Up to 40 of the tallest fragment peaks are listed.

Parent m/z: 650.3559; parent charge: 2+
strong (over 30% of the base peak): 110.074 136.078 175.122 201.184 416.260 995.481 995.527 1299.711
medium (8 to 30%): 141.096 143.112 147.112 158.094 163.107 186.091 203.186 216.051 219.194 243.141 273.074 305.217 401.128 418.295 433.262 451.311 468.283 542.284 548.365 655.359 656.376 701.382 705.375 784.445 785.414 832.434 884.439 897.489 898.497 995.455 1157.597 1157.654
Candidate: (itraq8)-YMGIDALGR
Certainty: probable, 90%
Calculated mass: 1298.6960 Da; Share of listed intensity explained: 18%; Bond coverage: 3 of 8
Identified fragments:
- y4, 416.26
- y7, 701.38
- y8, 832.43
- b1, 468.28
- b5, 884.44
- y1-NH3, 158.09
- imm. Y, 136.08

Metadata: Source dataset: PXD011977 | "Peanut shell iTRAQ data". The sample analysed here came from Arachis hypogaea. Recorded for this sample: run type: fraction series; material: shell; extract: high-pH reversed-phase peptide fraction; itraq channels: mixed treatment conditions. Proteolysis: trypsin. Spectrometer: TripleTOF 5600.